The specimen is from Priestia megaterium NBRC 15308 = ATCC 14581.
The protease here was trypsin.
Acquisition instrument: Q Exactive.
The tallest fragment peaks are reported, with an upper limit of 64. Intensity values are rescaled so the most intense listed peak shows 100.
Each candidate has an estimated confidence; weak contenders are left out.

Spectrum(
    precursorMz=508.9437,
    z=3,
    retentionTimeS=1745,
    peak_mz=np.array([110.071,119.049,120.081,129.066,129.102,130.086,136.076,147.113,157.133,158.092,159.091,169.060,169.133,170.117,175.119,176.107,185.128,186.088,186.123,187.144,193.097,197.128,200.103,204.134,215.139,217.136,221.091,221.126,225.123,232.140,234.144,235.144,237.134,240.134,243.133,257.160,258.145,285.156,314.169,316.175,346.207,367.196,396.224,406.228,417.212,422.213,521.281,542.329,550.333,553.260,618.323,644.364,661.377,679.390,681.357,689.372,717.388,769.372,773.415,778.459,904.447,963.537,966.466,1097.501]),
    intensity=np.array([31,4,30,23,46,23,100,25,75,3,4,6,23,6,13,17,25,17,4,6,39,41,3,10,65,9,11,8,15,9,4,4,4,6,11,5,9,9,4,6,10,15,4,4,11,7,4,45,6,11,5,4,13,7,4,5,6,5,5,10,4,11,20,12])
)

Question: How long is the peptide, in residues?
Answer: Number of residues: 14.

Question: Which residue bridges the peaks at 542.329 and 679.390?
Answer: The gap is 137.061, which matches histidine (H), residue mass 137.059.

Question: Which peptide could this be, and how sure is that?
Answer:
* EIGYVGQVHPVAQK (firm)

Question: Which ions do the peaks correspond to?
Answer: 110.071 is imm(H), 129.102 is y1-H2O, 130.086 is y1-NH3, 136.076 is imm(Y), 147.113 is y1, 215.139 is a2, 225.123 is b2-H2O, 243.133 is b2, 257.160 is y2-H2O, 258.145 is y2-NH3, 285.156 is int(VGQ), 346.207 is y3, 396.224 is int(PVAQ), 422.213 is int(GQVH), 542.329 is y5, 679.390 is y6, 778.459 is y7, 963.537 is y9, 966.466 is b9-NH3
Likely co-fragmented peptide: ALEIMGNNKGEYGK, 3+, precursor 508.59. Ions: 185.128 is b2, 204.134 is y2, 314.169 is b3, 367.196 is y3, 553.260 is y5, 681.357 is y6, 1097.501 is y10